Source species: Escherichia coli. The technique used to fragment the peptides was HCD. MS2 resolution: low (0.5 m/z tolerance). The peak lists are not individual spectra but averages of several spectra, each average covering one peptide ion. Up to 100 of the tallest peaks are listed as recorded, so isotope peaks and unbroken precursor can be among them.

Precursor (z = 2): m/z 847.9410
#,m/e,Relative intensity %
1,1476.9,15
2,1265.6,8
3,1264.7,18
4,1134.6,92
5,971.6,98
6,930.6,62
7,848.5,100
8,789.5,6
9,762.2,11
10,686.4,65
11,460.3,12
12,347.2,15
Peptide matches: {"FAGGVEYAITPEIATR": 0.90}
Modifications: none
Share of listed intensity explained: 59%
Protein: Outer membrane protein A (ompA, P0A910)
Protein's organism: Escherichia coli
Peaks accounted for: y3 (347.2); y4 (460.3); y6 (686.4); y9 (971.6); y10 (1134.6); y14 (1476.9)